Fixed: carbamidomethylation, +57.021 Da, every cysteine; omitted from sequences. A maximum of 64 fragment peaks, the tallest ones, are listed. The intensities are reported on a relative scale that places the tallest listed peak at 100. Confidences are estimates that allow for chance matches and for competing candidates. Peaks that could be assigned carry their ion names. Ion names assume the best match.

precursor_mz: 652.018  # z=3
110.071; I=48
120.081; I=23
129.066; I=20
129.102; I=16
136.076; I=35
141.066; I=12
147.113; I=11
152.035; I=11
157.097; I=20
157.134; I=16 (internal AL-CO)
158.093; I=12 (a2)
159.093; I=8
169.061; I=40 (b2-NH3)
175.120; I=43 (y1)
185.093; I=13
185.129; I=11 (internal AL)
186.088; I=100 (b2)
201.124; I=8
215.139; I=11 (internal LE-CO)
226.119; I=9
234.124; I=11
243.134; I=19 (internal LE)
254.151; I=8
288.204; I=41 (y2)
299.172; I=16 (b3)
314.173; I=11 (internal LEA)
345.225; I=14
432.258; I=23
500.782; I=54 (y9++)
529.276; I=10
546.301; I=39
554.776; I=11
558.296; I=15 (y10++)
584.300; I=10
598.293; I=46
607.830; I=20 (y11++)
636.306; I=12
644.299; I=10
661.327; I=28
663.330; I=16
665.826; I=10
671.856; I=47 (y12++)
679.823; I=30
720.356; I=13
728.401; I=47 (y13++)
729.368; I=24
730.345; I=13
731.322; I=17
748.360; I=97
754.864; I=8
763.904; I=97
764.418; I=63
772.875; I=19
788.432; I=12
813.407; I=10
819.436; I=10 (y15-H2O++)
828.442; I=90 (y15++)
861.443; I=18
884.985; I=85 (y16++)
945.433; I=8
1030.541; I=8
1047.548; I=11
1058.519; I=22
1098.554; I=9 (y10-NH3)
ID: GQLEALQVDGGRLEAELR (prob. 0.99)
Molecular formula: C82H140N26O29 | Species: Homo sapiens | Measured neutral mass: 1953.032 Da

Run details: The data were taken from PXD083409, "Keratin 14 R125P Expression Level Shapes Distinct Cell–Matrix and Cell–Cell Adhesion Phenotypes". Sample species: Homo sapiens. The sample: material: integrin adhesion complexes from keratinocytes; time: 72 h culture; extract: DTBP-crosslinked integrin adhesion complex isolation, in-gel trypsin digestion. Enzyme: trypsin. The instrument in this experiment was Q Exactive HF.